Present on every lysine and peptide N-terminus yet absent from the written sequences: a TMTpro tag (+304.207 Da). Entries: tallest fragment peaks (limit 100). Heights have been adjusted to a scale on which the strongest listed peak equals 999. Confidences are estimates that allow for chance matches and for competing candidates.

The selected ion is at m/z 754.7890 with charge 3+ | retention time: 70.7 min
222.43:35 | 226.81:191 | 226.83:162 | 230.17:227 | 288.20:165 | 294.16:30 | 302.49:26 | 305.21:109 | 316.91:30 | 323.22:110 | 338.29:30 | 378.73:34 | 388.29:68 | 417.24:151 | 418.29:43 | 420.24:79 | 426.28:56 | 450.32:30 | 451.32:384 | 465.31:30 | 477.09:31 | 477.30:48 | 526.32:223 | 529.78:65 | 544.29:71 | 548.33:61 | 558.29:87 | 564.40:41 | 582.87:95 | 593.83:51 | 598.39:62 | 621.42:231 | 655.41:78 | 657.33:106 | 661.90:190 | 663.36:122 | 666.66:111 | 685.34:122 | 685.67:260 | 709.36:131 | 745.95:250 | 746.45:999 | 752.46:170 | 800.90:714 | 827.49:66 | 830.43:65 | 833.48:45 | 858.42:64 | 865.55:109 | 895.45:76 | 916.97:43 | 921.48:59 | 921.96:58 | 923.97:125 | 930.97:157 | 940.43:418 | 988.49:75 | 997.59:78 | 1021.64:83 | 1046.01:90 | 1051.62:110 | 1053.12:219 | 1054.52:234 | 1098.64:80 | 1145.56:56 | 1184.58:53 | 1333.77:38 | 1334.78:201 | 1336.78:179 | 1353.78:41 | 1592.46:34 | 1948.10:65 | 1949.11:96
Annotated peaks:
intact tag: 305.21
y4++: 378.73
b2++: 426.28
y1+: 451.32
b4++: 526.32
b5++: 582.87
y2+: 598.39
y3+: 655.41
b7++: 661.90
y5+: 827.49
y7+: 997.59
b4+: 1051.62
y8+: 1098.64
Peptide call: NKAEITGLATGFK
Match probability: 99%
Other contenders: none in contention
Molecular formula: C84[13C]21H175N19[15N]6O28 | Theoretical neutral mass: 2261.3565 Da | Error: -5.0 ppm | Matched intensity: 17% | Organism: Bdellovibrio bacteriovorus | Neutral mass: 2261.345 Da | Order not fixed by the main ion series: N1-K2, A3-E4

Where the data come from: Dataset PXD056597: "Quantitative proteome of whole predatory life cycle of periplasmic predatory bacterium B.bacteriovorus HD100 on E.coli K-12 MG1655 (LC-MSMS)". organism=Bdellovibrio bacteriovorus HD100. Sample details: strain: HD100 and K-12 MG1655; material: cell pellet; genotype: wild type; medium: Ca/HEPES buffer. Protease: trypsin. The data come from Orbitrap Fusion Lumos.